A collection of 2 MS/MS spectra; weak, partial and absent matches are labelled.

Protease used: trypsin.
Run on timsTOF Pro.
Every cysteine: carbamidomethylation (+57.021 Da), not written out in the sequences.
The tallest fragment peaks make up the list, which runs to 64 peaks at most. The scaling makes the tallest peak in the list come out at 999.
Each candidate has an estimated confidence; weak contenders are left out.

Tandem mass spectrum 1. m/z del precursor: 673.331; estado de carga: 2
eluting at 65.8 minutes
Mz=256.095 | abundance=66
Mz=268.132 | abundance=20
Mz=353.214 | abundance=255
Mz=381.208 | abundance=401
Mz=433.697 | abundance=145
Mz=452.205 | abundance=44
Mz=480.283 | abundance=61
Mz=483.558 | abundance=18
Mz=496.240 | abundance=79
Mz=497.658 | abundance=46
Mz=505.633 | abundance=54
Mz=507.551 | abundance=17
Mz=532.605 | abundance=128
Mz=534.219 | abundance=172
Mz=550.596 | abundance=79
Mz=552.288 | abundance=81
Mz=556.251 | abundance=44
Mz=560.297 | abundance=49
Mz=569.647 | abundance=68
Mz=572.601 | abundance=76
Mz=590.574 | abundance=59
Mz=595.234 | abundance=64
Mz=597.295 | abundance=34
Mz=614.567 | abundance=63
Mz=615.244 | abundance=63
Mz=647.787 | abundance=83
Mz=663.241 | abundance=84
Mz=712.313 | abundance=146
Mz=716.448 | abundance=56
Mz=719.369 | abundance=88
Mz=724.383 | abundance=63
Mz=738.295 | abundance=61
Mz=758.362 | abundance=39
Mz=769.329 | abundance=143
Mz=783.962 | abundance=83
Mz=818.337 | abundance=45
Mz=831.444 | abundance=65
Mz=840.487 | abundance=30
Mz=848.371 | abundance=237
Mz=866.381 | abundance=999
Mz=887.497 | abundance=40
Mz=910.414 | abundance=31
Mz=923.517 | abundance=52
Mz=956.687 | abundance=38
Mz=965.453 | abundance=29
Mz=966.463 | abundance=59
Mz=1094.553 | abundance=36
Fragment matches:
496.240	y4
712.313	y6 +SE
769.329	y7 +G
866.381	y8 +P
433.697	y8 2+
965.453	y9 +V
268.132	b3 +LN[Ammonia-loss]G
381.208	b4 +L
480.283	b5 +V
848.371	y8-H2O
560.297	b6-NH3
534.219	internal PGSEY
Putative peptide: LN[Ammonia-loss]GLVPGSEYEGK, probability 0.70

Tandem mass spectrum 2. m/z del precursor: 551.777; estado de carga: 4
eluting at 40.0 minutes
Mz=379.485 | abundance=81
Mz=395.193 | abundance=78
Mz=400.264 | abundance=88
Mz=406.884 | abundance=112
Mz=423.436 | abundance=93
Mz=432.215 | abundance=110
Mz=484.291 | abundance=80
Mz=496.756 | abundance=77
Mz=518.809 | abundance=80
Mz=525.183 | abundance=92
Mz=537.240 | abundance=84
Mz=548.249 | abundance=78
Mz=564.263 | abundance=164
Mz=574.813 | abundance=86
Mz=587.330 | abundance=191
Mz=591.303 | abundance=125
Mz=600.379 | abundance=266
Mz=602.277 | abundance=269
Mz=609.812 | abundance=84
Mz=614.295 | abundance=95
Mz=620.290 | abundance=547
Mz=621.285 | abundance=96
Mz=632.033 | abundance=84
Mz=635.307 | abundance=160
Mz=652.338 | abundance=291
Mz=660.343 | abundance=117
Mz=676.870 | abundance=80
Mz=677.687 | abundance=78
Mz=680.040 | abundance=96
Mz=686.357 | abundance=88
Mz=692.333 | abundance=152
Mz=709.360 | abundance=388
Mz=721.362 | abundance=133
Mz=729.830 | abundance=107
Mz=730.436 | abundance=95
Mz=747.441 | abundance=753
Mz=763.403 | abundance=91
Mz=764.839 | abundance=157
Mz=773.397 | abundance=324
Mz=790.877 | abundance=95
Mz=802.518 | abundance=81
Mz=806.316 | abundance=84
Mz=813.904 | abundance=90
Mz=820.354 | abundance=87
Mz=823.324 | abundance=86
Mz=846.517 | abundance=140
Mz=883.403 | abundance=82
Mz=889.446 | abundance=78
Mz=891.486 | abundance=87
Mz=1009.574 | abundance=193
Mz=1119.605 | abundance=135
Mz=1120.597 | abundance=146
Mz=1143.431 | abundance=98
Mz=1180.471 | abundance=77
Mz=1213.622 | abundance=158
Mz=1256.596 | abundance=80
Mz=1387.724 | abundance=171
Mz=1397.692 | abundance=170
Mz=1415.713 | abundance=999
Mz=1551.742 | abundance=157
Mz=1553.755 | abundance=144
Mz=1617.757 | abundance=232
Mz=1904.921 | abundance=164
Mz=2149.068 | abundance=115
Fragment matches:
620.290	y6
587.330	b5
773.397	b7 +AD
1415.713	b13
602.277	y6-H2O
1397.692	b13-H2O
1387.724	a13
Putative peptide: GRPIYADAFRPGNPAEATDGK as its M+1 isotope, probability 0.60